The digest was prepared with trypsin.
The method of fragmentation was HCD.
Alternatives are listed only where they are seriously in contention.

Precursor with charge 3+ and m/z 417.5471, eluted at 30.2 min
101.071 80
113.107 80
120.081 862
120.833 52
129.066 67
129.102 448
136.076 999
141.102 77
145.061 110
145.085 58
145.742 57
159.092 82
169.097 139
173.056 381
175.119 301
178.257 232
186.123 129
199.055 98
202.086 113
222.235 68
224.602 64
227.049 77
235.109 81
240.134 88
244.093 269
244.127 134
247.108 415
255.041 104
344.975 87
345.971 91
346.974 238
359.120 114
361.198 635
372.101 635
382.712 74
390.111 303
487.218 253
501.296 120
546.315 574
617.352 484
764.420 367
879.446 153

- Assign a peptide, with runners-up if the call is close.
  KDGADFAK(cam)WR
Probability: 90%

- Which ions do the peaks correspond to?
  175.119: y1+ | 361.198: y2+ | 546.315: y3+ | 617.352: y4+ | 764.420: y5+ | 382.712: y5++ | 879.446: y6+ | 244.127: b2+ | 487.218: b5+ | 235.109: b5-H2O++ | 101.071: internal GA-CO | 129.066: internal GA | 145.061: internal DG-CO | 173.056: internal DG | 244.093: internal DGA | 359.120: internal DGAD | 120.081: imm F | 159.092: imm W

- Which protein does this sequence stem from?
  Fructose-bisphosphate aldolase A (ALDOA, P00883, Oryctolagus cuniculus), residues 140 to 149; number of other genes with the same peptide: 3.

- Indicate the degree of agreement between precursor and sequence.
  Calculation gives m/z 417.5474, hence an error of -0.7 ppm.